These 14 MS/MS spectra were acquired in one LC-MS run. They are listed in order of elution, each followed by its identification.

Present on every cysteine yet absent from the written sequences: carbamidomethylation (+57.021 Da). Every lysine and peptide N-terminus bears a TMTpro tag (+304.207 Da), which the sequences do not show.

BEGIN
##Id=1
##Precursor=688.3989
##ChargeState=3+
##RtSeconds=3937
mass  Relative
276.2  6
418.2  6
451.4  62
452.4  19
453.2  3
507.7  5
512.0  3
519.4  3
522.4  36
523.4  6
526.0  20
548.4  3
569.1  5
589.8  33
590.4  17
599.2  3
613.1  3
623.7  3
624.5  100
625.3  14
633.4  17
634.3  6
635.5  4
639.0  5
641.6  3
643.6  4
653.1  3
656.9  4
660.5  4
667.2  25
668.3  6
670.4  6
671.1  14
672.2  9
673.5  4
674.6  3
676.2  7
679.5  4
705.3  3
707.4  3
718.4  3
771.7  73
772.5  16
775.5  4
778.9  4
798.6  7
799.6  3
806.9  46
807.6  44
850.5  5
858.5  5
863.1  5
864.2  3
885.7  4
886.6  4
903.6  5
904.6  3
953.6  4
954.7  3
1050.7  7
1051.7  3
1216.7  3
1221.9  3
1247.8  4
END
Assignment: ITQQQFQSIYAK
How sure: secure
Residues whose order the peaks leave open: I1-T2, I9-Y10
Annotated peaks: y1 at 451.4; y1 isotope at 452.4; b2 at 519.4; y2 at 522.4; y2 isotope at 523.4; b6 2+ at 526.0; b7 2+ at 589.8; b8-H2O 2+ at 624.5; b8 2+ at 633.4; b10 2+ at 771.7; b4 at 775.5; y4 at 798.6; y4 isotope at 799.6; b11 2+ at 806.9; b5-NH3 at 886.6; b5 at 903.6; b5 isotope at 904.6; b6 at 1050.7; b6 isotope at 1051.7

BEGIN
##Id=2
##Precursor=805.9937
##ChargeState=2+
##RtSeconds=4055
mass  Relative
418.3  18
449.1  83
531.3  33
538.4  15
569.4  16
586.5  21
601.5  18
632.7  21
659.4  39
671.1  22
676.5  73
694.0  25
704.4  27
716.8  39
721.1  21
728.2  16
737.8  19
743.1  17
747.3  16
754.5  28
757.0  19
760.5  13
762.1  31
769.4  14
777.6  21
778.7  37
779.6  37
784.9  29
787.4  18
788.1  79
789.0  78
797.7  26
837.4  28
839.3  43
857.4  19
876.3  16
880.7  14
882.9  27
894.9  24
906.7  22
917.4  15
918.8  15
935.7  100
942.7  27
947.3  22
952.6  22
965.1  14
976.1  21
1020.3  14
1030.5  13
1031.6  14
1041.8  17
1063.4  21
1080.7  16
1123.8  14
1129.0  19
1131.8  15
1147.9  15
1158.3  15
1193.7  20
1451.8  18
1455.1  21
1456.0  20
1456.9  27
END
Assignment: LIQFEPQK
How sure: probable
Residues whose order the peaks leave open: F4-E5, P6-K8
Annotated peaks: b1 at 418.3; b2 at 531.3; b3 at 659.4; y3 at 676.5; y5 at 952.6; y6 at 1080.7; y7 at 1193.7

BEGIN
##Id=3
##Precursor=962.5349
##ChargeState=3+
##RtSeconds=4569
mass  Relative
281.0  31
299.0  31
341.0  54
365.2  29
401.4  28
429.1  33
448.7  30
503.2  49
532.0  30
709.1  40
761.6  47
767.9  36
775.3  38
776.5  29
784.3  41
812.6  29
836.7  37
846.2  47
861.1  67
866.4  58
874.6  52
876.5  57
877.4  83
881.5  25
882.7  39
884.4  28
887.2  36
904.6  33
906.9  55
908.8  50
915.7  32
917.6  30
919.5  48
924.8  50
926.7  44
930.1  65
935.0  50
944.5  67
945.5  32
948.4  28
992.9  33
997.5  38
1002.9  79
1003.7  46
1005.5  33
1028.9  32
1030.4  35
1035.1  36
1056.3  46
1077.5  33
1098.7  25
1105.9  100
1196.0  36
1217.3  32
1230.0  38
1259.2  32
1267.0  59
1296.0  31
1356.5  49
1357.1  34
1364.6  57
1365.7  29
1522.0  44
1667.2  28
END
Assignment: EIEVTATQSTPSFLFEKPPR
How sure: secure
Residues whose order the peaks leave open: E1-E3, A6-T7, Q8-T10, P11-L14, F15-E16
Annotated peaks: y4 2+ at 401.4; y10 2+ at 761.6; b4 or b12 2+ at 775.3; b5 at 876.5; y13 2+ at 919.5; y15 2+ at 1005.5; y16 2+ at 1056.3; y6 at 1077.5; y17 2+ at 1105.9; b17 2+ at 1259.2; b19 2+ at 1356.5; b10 at 1364.6; b10 isotope at 1365.7

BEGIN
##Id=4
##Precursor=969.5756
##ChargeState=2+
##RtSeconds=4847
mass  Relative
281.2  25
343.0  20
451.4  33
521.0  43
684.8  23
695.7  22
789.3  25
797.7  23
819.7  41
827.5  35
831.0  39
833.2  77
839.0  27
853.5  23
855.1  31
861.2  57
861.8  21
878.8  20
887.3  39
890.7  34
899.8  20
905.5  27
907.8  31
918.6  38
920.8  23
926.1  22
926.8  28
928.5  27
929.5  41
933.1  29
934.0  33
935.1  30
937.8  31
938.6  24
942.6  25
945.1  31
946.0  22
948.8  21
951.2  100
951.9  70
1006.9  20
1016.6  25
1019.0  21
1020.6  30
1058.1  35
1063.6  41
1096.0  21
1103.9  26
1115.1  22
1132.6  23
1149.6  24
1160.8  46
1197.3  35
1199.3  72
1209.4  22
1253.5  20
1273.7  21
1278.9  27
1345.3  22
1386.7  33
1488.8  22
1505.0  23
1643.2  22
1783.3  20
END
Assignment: EILEELQLNTK
How sure: probable
Residues whose order the peaks leave open: Q7-N9
Annotated peaks: y1 at 451.4; y5 at 907.8; b5 at 918.6; y6 at 1020.6; y7 at 1149.6; y8 at 1278.9; b9 at 1386.7; y10 at 1505.0

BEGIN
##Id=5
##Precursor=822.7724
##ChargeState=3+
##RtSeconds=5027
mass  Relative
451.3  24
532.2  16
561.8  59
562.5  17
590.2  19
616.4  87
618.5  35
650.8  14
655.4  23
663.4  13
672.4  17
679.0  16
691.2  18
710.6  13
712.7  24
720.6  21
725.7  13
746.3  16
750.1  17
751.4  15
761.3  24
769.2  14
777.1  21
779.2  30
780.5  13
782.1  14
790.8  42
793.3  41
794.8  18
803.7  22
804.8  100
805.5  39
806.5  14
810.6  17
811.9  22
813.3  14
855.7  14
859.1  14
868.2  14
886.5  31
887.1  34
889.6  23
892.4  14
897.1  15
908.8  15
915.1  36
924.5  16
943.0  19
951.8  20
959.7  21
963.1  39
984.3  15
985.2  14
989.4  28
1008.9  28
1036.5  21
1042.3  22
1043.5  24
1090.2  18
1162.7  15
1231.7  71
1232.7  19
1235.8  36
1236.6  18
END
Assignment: TNLIVNYLPQNMTQDELR
How sure: probable
Residues whose order the peaks leave open: T1-N6, Y7-L8, P9-N11, T13-Q14, D15-E16, L17-R18
Annotated peaks: y4 at 532.2; y10 2+ at 616.4; y6 at 761.3; b11-H2O 2+ at 779.2; y7 at 892.4; b6 at 959.7; y8-NH3 at 989.4; b16 2+ at 1090.2; y10 at 1231.7; y10 isotope at 1232.7; b8 at 1235.8; b8 isotope at 1236.6

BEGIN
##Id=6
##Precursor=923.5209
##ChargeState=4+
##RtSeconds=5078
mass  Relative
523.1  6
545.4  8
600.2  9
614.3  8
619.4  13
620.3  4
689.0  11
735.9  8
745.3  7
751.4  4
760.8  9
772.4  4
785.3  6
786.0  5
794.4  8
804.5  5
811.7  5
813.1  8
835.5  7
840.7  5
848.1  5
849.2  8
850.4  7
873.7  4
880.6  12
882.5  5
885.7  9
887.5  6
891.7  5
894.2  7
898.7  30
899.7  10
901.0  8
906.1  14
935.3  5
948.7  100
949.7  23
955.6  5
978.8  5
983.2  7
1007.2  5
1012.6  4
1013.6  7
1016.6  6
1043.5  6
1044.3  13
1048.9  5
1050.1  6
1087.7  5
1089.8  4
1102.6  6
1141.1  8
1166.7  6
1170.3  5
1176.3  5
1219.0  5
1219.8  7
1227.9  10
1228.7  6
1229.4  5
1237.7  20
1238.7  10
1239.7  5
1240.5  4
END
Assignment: KDLYVQTLQVVPAESSSPQGPLTVLQER
How sure: probable
Residues whose order the peaks leave open: K1-V11, P12-S15, P18-Q19, P21-V24, L25-R28
Annotated peaks: y4 at 545.4; y11 2+ at 619.4; y17 2+ at 898.7; y8 at 955.6; y9 at 1012.6; b15 2+ at 1141.1; b17 2+ or b5 at 1227.9; y11 at 1237.7; y11 isotope at 1238.7

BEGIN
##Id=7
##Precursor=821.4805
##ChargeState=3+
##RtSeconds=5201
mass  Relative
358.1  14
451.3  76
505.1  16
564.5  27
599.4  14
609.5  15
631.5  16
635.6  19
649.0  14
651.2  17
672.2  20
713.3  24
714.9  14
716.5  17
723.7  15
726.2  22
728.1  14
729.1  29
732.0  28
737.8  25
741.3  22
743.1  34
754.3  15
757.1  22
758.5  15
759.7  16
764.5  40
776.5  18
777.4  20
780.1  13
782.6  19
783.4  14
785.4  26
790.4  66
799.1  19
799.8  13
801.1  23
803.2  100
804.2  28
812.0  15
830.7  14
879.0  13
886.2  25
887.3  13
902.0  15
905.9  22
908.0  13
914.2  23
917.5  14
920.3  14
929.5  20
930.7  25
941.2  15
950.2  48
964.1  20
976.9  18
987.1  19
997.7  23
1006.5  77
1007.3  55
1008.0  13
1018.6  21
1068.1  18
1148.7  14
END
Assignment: ALNALNNLSVNVENQIK
How sure: probable
Residues whose order the peaks leave open: A1-N3, A4-V10, E13-Q15
Annotated peaks: y1 at 451.3; y2 at 564.5; b11 2+ at 714.9; b12 2+ at 764.5; b14 2+ or y13-H2O 2+ at 886.2; y5-H2O at 917.5; y14 2+ at 930.7; b15 2+ at 950.2; b16 2+ at 1006.5; y7 at 1148.7

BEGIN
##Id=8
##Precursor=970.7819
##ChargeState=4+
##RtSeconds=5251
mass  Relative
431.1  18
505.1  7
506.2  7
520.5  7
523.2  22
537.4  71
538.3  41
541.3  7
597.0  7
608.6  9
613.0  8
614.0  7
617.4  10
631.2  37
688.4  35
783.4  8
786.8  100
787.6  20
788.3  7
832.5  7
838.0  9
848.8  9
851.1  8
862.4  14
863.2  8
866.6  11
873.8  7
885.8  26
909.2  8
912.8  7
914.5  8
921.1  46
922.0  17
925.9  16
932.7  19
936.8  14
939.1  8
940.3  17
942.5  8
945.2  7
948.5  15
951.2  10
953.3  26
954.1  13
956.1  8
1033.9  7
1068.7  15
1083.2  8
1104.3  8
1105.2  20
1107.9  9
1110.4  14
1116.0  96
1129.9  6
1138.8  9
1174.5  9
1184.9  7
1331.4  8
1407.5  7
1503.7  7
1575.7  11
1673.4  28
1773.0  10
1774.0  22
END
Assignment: KPAAGLSAAPVPTAPAAGAPLMDFGNDFVPPAPR
How sure: probable
Residues whose order the peaks leave open: K1-G5, L6-S7, P10-V11, P12-T13, P15-A16, A17-P20, L21-M22, D23-D27, F28-V29, P30-R34
Annotated peaks: y5 at 537.4; b7 2+ at 617.4; b9 2+ at 688.4; y7 at 783.4; b11 2+ at 786.8; y14 2+ at 788.3; b13 2+ at 885.8; b14 2+ at 921.1; y18 2+ at 936.8; b5 at 1033.9; b6-NH3 at 1129.9; y12 at 1331.4; y14 at 1575.7

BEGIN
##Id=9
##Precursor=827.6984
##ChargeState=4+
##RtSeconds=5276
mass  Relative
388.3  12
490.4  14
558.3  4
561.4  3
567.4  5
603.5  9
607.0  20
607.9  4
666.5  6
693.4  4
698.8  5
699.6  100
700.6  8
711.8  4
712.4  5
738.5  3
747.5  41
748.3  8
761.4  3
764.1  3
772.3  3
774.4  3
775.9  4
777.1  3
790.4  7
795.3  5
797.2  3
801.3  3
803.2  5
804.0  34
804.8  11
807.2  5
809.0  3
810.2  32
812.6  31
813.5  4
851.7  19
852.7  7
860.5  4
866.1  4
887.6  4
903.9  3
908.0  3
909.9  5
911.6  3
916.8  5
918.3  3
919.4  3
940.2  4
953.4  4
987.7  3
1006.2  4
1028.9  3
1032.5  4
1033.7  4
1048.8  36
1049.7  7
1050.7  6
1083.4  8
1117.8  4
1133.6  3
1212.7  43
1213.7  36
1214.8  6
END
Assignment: EGDALELTCEAIGKPQPVMVTWVR
How sure: probable
Residues whose order the peaks leave open: E1-L5, E6-L7, C9-A11, G13-K14, P15-Q16, P17-V20, T21-R24
Annotated peaks: y4 at 561.4; y10 2+ at 607.0; b11 2+ at 747.5; b5 at 790.4; b12 2+ at 804.0; y12 2+ at 851.7; y8 at 987.7; b7 at 1032.5; b14 2+ at 1048.8; b8 at 1133.6; y10 at 1212.7; y10 isotope at 1213.7

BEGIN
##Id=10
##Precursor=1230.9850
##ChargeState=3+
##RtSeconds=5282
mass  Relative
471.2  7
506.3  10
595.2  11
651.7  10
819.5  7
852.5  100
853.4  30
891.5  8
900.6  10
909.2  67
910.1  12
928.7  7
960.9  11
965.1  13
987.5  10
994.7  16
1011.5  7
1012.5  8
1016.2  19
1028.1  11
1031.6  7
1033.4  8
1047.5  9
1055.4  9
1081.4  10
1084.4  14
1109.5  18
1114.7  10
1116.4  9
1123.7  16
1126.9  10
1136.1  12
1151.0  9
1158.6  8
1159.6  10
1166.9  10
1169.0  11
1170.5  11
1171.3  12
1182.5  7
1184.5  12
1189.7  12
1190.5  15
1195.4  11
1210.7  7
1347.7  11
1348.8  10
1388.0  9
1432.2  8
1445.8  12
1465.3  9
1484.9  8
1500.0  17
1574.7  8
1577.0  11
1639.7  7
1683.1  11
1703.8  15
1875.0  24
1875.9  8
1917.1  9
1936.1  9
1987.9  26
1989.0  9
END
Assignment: SLGPLGGGSQTWEGSGVLPCVGTPAEQALEK
How sure: probable
Residues whose order the peaks leave open: S1-G6, G7-Q10, T11-W12, G14-S15, G16-V17, P19-V21, G22-T23, P24-A28, L29-K31
Annotated peaks: y13 2+ at 852.5; y14 2+ at 909.2; y16 2+ at 987.5; b18 2+ at 994.7; y19 2+ at 1123.7; b10 at 1158.6; y8 at 1189.7; y10 at 1347.7; y10 isotope at 1348.8; y25 2+ at 1432.2; b12 at 1445.8; b28 2+ at 1500.0; b13 at 1574.7; y13 at 1703.8; b17 at 1875.0; b17 isotope at 1875.9; b18 at 1987.9; b18 isotope at 1989.0

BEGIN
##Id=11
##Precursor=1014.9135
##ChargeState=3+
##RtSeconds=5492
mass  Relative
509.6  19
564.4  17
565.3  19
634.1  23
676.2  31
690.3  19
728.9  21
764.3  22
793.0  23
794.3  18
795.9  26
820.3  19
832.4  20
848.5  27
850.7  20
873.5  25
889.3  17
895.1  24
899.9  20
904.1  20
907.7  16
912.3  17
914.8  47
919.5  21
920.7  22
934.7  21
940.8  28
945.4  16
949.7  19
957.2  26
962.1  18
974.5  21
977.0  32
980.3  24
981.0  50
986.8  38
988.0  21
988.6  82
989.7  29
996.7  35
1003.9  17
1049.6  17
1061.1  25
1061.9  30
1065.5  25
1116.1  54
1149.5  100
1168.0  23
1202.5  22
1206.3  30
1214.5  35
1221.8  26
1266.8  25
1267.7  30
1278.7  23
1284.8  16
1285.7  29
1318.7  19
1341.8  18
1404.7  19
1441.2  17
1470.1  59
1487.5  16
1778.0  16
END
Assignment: ELQEALPEAPAPLLPHITATSLLGTR
How sure: probable
Residues whose order the peaks leave open: E1-L6, P7-E8, P10-A11, P12-L13, P15-I17, T18-R26
Annotated peaks: y12 2+ at 634.1; y13 2+ at 690.3; y15 2+ at 795.9; b13 2+ at 832.4; b14 2+ at 889.3; y18 2+ at 914.8; y9 at 919.5; b6 at 988.6; b6 isotope at 989.7; b8 at 1214.5; y12 at 1266.8; b9-H2O at 1267.7; b9 at 1285.7

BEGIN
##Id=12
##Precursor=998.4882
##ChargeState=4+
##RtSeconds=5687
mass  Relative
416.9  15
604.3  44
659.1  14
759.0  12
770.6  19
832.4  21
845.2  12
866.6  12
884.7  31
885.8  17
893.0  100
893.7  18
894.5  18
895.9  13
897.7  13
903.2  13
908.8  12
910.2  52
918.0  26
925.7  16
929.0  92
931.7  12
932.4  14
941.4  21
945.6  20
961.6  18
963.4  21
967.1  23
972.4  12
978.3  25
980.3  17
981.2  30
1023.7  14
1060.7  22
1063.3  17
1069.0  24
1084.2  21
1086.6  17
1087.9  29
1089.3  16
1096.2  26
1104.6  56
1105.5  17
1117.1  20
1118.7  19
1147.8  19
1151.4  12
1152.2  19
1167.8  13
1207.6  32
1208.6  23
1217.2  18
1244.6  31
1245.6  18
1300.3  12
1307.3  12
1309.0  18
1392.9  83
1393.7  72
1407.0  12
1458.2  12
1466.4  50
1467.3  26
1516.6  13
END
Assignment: IAGTNAEVM(+15.99)PAQWEFQIGPCEGISMGDHLWVAR
How sure: probable
Residues whose order the peaks leave open: I1-A6, P10-A11, F15-I17, G18-R33
Annotated peaks: b9 2+ at 604.3; b6 at 832.4; y16 2+ at 893.0; b14 2+ at 910.2; y24 3+ at 929.0; b7 at 961.6; b8 at 1060.7; y20 2+ at 1151.4; b9 at 1207.6; b9 isotope at 1208.6; y21 2+ at 1244.6; y22 2+ at 1309.0; y24 2+ at 1392.9; y25 2+ at 1466.4

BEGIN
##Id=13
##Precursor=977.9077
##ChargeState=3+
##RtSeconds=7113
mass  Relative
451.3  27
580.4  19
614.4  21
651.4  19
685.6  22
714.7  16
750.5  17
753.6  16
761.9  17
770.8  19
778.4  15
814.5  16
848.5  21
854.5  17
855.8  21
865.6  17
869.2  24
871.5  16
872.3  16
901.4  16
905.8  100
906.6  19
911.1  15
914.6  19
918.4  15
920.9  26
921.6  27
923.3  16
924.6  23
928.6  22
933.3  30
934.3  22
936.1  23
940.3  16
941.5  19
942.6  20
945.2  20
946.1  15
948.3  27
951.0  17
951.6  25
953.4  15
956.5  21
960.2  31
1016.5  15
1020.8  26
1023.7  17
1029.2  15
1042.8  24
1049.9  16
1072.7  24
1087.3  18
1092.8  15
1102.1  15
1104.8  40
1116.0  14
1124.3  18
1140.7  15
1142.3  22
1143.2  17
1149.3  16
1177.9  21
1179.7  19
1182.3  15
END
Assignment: IDNSVLVLIVGLSTVGAGAYAYK
How sure: probable
Residues whose order the peaks leave open: I1-G11, L12-S13, T14-V15, G16-A19
Annotated peaks: y1 at 451.3; y2 at 614.4; y3 at 685.6; b11 2+ at 714.7; b13 2+ at 814.5; y4 at 848.5; b15-H2O 2+ at 905.8; b15 2+ at 914.6; b19 2+ at 1042.8; y8 at 1104.8; b20 2+ at 1124.3; b8-H2O at 1140.7

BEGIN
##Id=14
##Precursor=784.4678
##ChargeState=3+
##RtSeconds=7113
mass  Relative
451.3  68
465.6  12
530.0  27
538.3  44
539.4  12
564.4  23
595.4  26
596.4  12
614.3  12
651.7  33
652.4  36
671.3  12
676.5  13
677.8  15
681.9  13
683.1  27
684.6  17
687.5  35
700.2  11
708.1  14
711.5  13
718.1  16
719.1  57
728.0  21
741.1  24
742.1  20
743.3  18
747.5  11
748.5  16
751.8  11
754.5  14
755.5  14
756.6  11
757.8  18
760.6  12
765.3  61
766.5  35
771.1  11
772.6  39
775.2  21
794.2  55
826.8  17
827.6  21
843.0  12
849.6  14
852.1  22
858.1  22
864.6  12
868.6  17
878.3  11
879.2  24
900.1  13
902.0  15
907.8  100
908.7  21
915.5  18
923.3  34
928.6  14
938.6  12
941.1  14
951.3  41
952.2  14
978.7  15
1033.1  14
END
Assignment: GIDIIIEMLANVNLSK
How sure: secure
Residues whose order the peaks leave open: G1-M8, N13-L14
Annotated peaks: y1 at 451.3; y2 at 538.3; y2 isotope at 539.4; b8 2+ at 595.4; b9 2+ at 652.4; b10 2+ at 687.5; y4-H2O at 747.5; y4 at 765.3; b12 2+ at 794.2; y5 at 864.6; b14 2+ at 907.8; b15 2+ at 951.3; y6 at 978.7

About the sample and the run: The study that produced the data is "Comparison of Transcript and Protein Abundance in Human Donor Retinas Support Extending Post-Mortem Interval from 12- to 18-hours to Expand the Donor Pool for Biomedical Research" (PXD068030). The sample was taken from Homo sapiens. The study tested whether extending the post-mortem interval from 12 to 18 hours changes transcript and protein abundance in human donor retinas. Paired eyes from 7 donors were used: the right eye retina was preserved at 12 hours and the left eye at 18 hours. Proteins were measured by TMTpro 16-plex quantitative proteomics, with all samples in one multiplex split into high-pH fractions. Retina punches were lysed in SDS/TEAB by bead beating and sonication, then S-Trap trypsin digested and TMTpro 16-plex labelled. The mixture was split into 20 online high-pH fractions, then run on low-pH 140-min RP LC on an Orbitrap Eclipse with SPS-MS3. Sample conditions: material: retina (macular punch inferior to fovea); mixed in multiplex: post-mortem interval 12 h and 18 h, 7 donors; fraction: high pH fraction 90% acetonitrile. The protease here was trypsin. Instrument = Orbitrap Eclipse; fragmentation = CID. Low-resolution MS/MS; allow 0.5 m/z on fragment masses.